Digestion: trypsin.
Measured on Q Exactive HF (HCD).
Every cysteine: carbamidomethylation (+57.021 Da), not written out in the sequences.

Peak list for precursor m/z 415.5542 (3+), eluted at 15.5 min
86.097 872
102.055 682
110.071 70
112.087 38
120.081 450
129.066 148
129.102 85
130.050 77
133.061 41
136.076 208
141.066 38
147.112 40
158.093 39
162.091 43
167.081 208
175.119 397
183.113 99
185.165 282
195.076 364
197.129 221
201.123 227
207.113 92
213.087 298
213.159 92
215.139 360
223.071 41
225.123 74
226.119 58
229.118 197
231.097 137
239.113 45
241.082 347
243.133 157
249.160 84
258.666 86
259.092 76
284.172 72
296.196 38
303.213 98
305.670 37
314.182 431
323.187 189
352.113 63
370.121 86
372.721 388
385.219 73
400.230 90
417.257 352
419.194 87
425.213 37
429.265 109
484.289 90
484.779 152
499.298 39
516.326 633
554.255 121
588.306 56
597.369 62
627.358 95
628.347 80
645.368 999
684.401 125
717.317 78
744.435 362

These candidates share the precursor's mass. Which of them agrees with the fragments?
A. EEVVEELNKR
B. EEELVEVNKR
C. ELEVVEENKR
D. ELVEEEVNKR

Which one? B, EEELVEVNKR. Matching the b and y ions to the spectrum gives 4 for A, 11 for B, 4 for C and 8 for D.

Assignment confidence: 99%
Identified fragments:
immonium L/I: 86.097
a1+: 102.055
immonium R-NH3: 112.087
y1-NH3+: 158.093
y1+: 175.119
int(LV-CO): 185.165
int(VE-CO): 201.123
int(LV): 213.159
int(EL-CO): 215.139
int(EL-H2O): 225.123
int(VE): 229.118
a2+: 231.097
b2-H2O+: 241.082
int(EL): 243.133
y4++: 258.666
b2+: 259.092
y2+: 303.213
y5-H2O++: 314.182
y5++: 323.187
b3-H2O+: 370.121
y6++: 372.721
y3-NH3+: 400.230
y3+: 417.257
y7++: 429.265
y8-H2O++: 484.779
y4-NH3+: 499.298
y4+: 516.326
y5-H2O+: 627.358
y5-NH3+: 628.347
y5+: 645.368
y6+: 744.435